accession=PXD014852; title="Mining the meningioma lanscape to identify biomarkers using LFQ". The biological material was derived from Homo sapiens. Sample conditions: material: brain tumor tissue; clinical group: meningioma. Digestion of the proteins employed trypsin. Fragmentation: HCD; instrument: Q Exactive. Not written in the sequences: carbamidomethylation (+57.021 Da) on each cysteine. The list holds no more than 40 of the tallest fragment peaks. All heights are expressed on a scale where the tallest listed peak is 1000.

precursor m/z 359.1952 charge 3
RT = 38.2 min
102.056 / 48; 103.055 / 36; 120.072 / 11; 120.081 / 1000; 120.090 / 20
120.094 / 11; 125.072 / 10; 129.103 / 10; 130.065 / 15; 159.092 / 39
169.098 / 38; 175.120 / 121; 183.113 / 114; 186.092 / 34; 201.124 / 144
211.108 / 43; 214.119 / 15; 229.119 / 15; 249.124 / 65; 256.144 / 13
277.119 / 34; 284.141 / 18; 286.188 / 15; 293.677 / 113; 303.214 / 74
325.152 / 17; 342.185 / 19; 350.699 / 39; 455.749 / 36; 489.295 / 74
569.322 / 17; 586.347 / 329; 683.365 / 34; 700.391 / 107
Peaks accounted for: 175.12 y1 +R; 303.21 y2 +K; 489.30 y3 +W; 586.35 y4 +P; 293.68 y4^2+; 700.39 y5 +N; 350.70 y5^2+; 277.12 b2 +FE; 286.19 y2-17; 569.32 y4-17; 683.37 y5-17; 342.19 y5-17^2+; 455.75 y7-18^2+; 249.12 a2; 201.12 int. EV-28; 211.11 int. EV-18; 214.12 int. VN; 229.12 int. EV; 256.14 int. PW-28; 284.14 int. PW; 102.06 immonium E; 120.08 immonium F; 159.09 immonium W
Top candidate: FEVNPWKR
Match confidence: high
Other candidates: n/a
Mods: none
Elemental formula: C51H74N14O12
Error: +2.5 ppm
Explained intensity: 88%
Cleavages seen: 6 of 7
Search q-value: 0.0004
Source protein: Adipocyte plasma membrane-associated protein (APMAP, Q9HDC9)
Position in protein: 173-180
Protein's organism: Homo sapiens
Measured neutral mass: 1074.564 Da